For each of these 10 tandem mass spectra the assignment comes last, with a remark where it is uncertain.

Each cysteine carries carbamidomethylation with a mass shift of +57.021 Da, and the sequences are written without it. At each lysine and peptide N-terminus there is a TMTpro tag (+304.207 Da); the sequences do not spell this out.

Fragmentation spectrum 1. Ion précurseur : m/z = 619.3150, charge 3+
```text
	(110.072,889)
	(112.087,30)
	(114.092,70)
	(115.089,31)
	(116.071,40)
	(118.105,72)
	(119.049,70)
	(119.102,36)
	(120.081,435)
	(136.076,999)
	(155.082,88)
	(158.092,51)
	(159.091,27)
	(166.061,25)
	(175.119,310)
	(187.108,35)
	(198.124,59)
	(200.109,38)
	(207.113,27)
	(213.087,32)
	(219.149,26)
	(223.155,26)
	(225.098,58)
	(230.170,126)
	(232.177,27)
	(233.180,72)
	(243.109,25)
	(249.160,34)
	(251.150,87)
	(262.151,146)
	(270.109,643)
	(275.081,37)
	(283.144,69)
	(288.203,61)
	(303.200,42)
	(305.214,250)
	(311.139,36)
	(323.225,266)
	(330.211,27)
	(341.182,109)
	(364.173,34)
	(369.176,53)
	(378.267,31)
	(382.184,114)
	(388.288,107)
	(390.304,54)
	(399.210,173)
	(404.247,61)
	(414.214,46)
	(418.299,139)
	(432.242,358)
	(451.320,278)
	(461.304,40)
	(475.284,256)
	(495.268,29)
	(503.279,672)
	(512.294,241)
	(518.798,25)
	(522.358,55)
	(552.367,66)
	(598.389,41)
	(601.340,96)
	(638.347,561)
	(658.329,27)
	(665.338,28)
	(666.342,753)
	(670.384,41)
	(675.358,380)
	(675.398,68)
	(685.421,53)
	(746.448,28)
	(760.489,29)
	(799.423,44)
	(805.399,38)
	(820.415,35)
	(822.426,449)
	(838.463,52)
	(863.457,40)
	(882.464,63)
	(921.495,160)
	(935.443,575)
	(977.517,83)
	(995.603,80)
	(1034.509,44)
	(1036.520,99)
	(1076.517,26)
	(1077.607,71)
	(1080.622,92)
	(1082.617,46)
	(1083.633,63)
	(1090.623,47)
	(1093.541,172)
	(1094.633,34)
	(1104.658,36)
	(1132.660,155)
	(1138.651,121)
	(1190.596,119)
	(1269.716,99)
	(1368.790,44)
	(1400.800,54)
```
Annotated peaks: none made
Best match: no reliable match
Observed mass: 1854.923 Da

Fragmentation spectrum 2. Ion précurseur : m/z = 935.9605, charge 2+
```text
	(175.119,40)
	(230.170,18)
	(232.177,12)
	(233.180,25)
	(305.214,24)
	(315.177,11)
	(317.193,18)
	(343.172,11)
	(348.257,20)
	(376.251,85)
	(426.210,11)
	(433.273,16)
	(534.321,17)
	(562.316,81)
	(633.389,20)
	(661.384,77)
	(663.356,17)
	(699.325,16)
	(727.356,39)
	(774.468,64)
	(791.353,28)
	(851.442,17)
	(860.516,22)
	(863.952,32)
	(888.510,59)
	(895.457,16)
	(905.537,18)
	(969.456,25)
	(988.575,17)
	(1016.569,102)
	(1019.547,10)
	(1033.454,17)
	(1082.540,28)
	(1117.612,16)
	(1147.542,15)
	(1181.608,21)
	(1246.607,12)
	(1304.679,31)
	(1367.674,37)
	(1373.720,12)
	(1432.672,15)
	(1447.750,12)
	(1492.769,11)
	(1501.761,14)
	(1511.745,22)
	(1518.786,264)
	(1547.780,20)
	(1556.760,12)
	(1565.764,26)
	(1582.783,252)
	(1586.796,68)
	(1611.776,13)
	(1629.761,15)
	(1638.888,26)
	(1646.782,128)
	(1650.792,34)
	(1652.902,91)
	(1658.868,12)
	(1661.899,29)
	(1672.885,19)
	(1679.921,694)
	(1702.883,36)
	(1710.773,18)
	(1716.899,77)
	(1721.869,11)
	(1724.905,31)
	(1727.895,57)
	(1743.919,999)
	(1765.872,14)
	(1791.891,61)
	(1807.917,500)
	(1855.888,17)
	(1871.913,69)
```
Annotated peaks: none made
Best match: no confident match
Observed mass: 1869.906 Da

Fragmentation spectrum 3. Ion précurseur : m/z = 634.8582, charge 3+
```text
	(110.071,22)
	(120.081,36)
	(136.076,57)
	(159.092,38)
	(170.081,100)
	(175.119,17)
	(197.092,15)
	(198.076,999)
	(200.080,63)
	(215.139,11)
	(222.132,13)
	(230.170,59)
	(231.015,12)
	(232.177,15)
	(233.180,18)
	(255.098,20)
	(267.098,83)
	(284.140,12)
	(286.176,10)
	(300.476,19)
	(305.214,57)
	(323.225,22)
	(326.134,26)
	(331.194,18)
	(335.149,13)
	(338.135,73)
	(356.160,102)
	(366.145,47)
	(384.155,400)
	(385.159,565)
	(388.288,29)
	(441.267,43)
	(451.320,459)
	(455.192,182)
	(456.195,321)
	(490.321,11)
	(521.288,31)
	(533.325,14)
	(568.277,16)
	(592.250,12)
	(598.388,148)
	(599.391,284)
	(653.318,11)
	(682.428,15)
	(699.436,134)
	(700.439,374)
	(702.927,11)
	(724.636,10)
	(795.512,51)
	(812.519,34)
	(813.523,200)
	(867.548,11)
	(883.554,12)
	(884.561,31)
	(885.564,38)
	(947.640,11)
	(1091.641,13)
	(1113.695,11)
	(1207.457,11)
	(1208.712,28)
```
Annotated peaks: none made
Best match: no confident match
Observed mass: 1901.553 Da

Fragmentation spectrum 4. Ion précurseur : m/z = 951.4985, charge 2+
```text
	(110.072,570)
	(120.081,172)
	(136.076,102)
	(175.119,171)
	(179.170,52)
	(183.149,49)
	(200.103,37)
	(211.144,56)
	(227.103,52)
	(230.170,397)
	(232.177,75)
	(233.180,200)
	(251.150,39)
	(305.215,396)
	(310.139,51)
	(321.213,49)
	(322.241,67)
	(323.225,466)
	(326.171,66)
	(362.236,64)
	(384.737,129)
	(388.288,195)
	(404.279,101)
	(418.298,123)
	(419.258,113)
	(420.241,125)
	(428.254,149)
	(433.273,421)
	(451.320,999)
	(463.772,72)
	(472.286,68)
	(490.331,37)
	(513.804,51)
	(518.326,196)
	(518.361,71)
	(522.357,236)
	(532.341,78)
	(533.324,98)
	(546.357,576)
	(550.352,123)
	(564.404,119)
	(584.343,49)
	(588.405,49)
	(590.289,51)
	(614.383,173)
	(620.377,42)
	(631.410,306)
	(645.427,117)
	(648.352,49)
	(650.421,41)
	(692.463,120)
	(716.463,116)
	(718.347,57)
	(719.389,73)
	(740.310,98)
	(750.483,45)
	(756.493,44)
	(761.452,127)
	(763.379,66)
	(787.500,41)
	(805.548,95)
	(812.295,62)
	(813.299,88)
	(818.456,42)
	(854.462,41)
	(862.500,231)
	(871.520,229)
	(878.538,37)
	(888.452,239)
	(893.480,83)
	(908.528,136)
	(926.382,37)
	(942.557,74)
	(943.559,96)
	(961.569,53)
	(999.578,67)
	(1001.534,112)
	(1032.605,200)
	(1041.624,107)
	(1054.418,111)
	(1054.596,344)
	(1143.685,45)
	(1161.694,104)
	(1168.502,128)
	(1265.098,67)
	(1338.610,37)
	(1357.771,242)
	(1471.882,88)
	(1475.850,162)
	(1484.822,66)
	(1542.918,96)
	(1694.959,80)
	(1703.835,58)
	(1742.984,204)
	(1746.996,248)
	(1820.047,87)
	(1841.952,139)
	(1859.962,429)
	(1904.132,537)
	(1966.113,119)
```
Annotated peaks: none made
Best match: no peptide assigned
Observed mass: 1900.982 Da

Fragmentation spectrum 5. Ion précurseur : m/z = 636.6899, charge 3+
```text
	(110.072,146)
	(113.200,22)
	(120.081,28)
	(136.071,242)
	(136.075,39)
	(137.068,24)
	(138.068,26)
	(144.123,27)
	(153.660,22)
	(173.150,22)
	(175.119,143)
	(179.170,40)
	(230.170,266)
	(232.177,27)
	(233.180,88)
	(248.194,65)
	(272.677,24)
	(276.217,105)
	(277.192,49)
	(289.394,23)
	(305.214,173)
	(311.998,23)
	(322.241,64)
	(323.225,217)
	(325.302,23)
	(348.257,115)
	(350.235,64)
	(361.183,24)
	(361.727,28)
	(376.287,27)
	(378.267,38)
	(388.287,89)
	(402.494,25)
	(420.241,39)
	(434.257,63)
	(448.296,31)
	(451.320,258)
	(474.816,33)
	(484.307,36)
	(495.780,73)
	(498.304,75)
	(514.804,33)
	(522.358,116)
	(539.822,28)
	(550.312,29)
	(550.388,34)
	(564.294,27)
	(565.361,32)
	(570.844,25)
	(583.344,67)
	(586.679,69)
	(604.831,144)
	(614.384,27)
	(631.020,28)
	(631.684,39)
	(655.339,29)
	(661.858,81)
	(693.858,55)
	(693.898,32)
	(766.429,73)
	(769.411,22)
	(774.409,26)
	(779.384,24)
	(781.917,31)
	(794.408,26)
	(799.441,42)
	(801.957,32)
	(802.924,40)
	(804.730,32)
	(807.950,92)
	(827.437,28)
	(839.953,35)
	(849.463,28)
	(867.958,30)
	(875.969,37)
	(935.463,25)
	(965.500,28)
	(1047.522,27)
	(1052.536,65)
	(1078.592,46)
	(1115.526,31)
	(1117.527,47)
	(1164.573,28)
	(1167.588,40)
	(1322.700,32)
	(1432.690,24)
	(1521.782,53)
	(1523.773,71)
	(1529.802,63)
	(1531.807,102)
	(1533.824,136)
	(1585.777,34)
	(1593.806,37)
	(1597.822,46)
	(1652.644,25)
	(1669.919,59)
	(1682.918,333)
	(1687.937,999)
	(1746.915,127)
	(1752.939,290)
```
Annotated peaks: y1 +K 451.32; y2 +A 522.36; y4 +ED 766.43; b1 +E 434.26; b3++ +KE 498.30; b6++ +M(+15.99)ED 693.86; y5-CH4SO 849.46; precursor-NH3+++ 631.02; whole tag 305.21
Best match: EKEM(+15.99)EDAK
Assignment confidence: 60%
Observed mass: 1907.048 Da

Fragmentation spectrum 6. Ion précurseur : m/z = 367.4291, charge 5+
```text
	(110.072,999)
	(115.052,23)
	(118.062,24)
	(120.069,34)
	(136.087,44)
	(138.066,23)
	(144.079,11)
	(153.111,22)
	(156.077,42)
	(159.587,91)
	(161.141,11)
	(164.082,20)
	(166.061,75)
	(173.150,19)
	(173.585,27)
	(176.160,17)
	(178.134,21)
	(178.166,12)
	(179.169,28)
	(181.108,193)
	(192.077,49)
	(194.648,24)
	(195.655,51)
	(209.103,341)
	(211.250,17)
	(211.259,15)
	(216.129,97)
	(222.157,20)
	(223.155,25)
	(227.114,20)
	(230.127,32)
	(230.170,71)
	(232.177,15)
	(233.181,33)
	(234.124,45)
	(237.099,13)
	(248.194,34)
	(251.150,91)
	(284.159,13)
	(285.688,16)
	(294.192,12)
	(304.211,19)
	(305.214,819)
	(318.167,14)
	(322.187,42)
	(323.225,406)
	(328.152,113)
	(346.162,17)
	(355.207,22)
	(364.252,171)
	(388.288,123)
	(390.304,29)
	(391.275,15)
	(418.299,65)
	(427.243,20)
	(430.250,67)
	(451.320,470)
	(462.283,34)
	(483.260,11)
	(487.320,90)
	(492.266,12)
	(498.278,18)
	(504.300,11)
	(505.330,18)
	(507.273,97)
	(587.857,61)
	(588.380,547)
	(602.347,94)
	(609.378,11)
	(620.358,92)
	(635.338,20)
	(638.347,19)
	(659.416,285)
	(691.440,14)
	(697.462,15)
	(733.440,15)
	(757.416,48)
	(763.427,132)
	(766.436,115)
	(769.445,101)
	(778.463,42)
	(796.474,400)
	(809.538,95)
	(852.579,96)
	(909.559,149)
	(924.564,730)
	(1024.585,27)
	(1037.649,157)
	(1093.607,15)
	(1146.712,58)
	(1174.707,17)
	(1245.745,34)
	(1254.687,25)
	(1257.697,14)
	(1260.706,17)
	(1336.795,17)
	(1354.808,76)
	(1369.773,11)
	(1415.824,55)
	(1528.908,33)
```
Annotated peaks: none made
Best match: no confident match
Observed mass: 1832.109 Da

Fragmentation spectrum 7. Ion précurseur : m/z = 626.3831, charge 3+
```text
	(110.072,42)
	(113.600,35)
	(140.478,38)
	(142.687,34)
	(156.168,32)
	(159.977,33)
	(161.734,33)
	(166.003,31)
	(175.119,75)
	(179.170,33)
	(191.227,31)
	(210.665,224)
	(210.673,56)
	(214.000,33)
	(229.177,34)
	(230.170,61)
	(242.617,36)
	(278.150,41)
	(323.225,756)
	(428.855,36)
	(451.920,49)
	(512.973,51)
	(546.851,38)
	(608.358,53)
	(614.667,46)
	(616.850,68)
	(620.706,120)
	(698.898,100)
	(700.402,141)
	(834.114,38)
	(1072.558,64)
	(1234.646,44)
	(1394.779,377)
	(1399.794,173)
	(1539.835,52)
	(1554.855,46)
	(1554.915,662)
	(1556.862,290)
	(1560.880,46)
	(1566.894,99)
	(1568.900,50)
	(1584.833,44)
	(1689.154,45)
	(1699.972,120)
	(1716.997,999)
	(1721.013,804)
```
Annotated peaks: none made
Best match: not identified
Observed mass: 1876.127 Da

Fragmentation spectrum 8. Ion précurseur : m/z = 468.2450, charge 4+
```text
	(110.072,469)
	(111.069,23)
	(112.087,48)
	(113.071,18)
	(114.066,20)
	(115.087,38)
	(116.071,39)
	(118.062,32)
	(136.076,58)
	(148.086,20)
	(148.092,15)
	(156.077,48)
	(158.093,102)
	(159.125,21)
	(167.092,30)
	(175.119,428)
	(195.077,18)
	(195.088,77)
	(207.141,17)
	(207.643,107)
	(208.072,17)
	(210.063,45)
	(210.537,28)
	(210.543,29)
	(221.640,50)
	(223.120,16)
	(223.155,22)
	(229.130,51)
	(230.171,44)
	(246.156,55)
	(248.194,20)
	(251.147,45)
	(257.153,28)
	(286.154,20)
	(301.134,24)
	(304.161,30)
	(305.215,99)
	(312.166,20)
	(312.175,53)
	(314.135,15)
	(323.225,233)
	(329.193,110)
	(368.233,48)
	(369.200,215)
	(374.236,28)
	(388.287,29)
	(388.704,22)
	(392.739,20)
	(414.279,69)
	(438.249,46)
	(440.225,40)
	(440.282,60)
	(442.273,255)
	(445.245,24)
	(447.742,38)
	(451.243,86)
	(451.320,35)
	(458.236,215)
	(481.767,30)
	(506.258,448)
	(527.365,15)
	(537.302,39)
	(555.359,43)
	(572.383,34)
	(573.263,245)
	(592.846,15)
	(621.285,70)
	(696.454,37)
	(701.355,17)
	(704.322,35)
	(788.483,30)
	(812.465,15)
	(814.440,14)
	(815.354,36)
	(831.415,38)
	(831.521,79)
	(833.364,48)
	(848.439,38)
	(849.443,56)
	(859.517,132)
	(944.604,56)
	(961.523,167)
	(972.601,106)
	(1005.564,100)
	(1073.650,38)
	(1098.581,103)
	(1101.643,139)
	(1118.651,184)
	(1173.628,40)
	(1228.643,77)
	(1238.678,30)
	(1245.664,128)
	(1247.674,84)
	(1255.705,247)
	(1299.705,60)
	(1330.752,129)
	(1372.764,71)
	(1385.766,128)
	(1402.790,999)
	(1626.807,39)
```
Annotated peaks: none made
Best match: no reliable match
Observed mass: 1868.951 Da

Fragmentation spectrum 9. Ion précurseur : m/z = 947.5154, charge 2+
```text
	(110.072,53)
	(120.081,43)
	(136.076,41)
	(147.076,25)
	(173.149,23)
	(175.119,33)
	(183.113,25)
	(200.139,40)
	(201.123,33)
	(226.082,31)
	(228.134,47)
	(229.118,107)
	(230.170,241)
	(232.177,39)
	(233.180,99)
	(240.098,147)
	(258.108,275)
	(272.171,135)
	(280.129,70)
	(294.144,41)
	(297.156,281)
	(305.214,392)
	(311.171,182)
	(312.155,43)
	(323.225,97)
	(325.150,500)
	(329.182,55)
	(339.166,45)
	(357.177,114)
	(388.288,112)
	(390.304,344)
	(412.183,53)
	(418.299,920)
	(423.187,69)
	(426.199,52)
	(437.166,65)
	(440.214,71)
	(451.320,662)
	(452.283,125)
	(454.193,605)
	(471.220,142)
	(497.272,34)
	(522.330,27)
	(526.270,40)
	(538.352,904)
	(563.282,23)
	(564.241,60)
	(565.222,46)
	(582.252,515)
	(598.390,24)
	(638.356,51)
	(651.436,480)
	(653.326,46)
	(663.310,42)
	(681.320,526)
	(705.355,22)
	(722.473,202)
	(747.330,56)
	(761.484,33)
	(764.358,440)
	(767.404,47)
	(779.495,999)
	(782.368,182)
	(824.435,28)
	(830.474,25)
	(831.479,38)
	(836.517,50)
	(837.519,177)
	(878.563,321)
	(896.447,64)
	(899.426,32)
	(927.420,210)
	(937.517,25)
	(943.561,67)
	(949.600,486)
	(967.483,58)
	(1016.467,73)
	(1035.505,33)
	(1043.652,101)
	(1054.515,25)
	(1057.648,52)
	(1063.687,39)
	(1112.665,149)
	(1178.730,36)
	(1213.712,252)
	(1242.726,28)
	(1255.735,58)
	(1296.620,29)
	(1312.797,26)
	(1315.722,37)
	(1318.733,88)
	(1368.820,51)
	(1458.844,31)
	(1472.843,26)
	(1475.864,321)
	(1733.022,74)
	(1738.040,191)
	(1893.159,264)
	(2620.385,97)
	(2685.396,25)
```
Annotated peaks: none made
Best match: no confident match
Observed mass: 1893.016 Da

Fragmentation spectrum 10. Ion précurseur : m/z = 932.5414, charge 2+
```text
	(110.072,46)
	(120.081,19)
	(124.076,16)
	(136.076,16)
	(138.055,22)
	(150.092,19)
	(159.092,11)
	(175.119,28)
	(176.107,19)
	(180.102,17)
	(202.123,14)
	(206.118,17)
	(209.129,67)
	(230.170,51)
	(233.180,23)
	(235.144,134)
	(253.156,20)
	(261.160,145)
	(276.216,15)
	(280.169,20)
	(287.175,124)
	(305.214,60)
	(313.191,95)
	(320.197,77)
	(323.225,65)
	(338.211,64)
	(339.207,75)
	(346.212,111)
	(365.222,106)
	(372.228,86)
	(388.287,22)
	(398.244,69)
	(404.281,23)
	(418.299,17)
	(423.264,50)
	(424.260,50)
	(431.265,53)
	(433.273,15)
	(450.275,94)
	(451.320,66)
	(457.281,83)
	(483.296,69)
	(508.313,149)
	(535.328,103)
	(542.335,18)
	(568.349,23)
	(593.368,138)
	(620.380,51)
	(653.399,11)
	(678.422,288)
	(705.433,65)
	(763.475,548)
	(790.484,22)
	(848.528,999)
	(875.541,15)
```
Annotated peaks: none made
Best match: unidentified
Observed mass: 1863.068 Da

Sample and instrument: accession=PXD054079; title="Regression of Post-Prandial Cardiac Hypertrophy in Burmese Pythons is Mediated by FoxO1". The biological material was derived from Python bivittatus. Proteins were subjected to digestion with trypsin. MS used: Q Exactive HF-X. Processing: isotope clusters collapsed and converted to charge 1; other peaks left as measured.